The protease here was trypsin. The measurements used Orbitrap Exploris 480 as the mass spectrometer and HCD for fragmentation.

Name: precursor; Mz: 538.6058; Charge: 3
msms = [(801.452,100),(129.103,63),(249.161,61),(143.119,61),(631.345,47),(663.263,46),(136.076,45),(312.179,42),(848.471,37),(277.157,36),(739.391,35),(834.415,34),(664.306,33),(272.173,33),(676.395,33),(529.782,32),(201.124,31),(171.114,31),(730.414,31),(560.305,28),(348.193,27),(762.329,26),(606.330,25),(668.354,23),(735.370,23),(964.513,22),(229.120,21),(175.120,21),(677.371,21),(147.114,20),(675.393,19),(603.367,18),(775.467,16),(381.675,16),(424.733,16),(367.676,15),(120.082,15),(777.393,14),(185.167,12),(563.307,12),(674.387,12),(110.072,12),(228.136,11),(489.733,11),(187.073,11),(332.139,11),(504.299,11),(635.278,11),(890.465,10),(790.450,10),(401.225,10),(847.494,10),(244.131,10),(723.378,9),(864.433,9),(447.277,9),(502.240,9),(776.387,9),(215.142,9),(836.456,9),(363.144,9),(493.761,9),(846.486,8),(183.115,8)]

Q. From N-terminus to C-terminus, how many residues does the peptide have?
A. A total of 15 residues.

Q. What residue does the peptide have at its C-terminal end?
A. R, arginine.

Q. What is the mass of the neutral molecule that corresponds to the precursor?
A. 1612.796 Da = 3 × (m/z − 1.00728).

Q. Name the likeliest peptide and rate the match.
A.
1. [Gln->pyro-Glu]-QGGHYHVLAGAIDHR | 99%

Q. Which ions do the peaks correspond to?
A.
y1	175.12
y2	312.18
y6	668.35
y7	739.39
y13++	723.38
b4	363.14
b6	663.26
b6++	332.14
b7	762.33
b7++	381.68
b10++	502.24
a6	635.28
Imm-H	110.07
Imm-Y	136.08

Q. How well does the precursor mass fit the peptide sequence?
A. Expected m/z 538.6026; deviation +6.0 ppm.

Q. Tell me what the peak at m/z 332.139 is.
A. mz=332.139; ion=b6++; description=the first 6 residues (QGGHYH), charge 2+